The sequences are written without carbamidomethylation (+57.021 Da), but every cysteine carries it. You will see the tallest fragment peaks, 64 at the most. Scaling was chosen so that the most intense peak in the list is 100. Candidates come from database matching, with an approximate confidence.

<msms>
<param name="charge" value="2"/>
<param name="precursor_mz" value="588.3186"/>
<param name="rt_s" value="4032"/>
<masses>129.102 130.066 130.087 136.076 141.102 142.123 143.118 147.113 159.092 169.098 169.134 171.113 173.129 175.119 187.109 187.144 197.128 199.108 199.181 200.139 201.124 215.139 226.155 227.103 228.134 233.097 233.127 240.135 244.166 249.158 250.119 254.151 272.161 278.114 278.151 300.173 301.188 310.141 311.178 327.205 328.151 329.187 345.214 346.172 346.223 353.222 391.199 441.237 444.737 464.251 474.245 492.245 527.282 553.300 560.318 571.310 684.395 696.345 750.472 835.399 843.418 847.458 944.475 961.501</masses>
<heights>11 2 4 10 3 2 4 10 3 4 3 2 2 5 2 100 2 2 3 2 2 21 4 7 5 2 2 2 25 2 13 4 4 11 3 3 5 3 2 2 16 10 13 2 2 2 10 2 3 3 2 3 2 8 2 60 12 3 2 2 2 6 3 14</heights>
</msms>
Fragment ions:
- 147.113: y1
- 244.166: y2
- 345.214: y3
- 571.310: y5
- 684.395: y6
- 847.458: y7
- 961.501: y8
- 215.139: b2
- 492.245: b4
- 129.102: y1-H2O
- 130.087: y1-NH3
- 226.155: y2-H2O
- 327.205: y3-H2O
- 553.300: y5-H2O
- 944.475: y8-NH3
- 197.128: b2-H2O
- 187.144: a2
- 301.188: a3
- 464.251: a4
- 171.113: internal-TP-CO
- 199.108: internal-TP
- 200.139: internal-LN-CO
- 227.103: internal-PE
- 228.134: internal-LN
- 250.119: internal-NY-CO
- 278.114: internal-NY
- 310.141: internal-PET-H2O
- 328.151: internal-PET
- 391.199: internal-LNY
- 441.237: internal-IPET
- 136.076: Y immonium
Leading candidate: TLNYIPETPK (99%)
Elemental formula: C54H86N12O17
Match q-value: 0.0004

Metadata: Sample species: Bombyx mori. Recorded for this sample: material: whole animal; time: egg, freshly laid (white); stage: egg. enzyme=trypsin. The instrument was Orbitrap Exploris 480, and the fragmentation method was HCD.